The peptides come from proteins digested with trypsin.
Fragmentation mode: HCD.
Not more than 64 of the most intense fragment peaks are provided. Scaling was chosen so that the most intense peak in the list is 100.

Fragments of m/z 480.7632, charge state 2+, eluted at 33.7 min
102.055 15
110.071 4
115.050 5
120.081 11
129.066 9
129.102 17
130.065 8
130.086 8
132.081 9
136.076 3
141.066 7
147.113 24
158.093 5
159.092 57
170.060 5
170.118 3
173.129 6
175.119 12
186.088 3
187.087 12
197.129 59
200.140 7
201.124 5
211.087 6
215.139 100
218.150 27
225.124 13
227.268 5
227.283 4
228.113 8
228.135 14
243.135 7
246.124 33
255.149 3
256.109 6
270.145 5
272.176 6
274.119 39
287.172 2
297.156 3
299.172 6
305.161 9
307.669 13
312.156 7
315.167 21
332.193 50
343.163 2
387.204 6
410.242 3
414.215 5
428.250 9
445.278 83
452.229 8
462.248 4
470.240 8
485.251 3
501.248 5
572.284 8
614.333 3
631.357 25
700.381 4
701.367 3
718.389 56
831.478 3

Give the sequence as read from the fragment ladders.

Precursor record: m/z 480.7632 | charge 2+ | neutral mass 959.512 Da.

y series | from C-terminus | start H2O + H+ (19.018):
y1 147.113: +128.095 = K
y2 218.150: +71.037 = A
y3 332.193: +114.043 = N
y4 445.278: +113.085 = L/I
y5 631.357: +186.079 = W
y6 718.389: +87.032 = S
y7 831.478: +113.089 = L/I
What remains between the final y ion and the whole peptide (MH+)? 129.04 = E

Peptide: ELSWLNAK | calculated mass: 959.508 Da. These steps cannot tell L from I.

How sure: near certain
Labelled peaks: a1 = 102.055, y1-H2O = 129.102, y1-NH3 = 130.086, y1 = 147.113, int. NA-CO = 158.093, W immonium = 159.092, int. NA = 186.088, y2-H2O = 200.140, y2-NH3 = 201.124, a2 = 215.139, y2 = 218.150, b2-H2O = 225.124, int. LN = 228.135, b2 = 243.135, int. SW-CO = 246.124, int. SW-H2O = 256.109, int. SW = 274.119, int. LNA = 299.172, y5-NH3^2 = 307.669, b3-H2O = 312.156, y3-NH3 = 315.167, y3 = 332.193, int. LSW = 387.204, int. WLN = 414.215, y4-NH3 = 428.250, y4 = 445.278, int. WLNA = 485.251, int. SWLN = 501.248, y5-NH3 = 614.333, y5 = 631.357, y6-H2O = 700.381, y6-NH3 = 701.367, y6 = 718.389, y7 = 831.478